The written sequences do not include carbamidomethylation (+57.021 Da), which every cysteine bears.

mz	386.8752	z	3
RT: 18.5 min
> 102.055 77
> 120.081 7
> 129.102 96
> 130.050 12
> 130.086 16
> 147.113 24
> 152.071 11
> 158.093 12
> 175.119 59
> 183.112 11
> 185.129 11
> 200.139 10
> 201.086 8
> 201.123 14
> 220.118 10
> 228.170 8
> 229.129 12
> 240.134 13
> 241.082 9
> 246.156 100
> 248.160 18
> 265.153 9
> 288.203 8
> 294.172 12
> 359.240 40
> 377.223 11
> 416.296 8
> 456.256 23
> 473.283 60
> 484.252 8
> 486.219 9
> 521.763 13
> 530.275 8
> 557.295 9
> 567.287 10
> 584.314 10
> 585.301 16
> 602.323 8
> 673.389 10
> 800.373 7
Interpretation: VKEEAENIAR
Confidence in the match: 99%
Other contenders: nothing close
Modified residues: none | Chemical formula: C48H83N15O18 | Theoretical neutral mass: 1157.6041 Da | Error: -0.2 ppm | Bond coverage: 7 of 9 | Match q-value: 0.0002 | Protein match: Large ribosomal subunit protein bL9c (AXG93_620s1260, A0A176VQT9) | Neutral mass: 1157.604 Da | Order taken from the database: E3-A5
Peak assignments:
| m/z | ion |
|---|---|
| 175.119 | y1 |
| 246.156 | y2 |
| 359.240 | y3 |
| 473.283 | y4 |
| 602.323 | y5 |
| 530.275 | y9^2+ |
| 228.170 | b2 |
| 557.295 | b5 |
| 800.373 | b7 |
| 158.093 | y1-NH3 |
| 229.129 | y2-NH3 |
| 456.256 | y4-NH3 |
| 584.314 | y5-H2O |
| 585.301 | y5-NH3 |
| 521.763 | y9-NH3^2+ |
| 185.129 | internal-IA |
| 201.086 | internal-EA |
| 102.055 | Imm-E |

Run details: Taxon: Marchantia polymorpha. Recorded for this sample: run type: fraction series; material: thallus with rhizoids; pooled conditions: Tak-1, Tak-2, Mpfer-1, Mpmri-1; extract: strong cation exchange fractionation; fraction: SCX fraction 6. The digesting enzyme was trypsin. Instrument = Q Exactive Plus; fragmentation = HCD.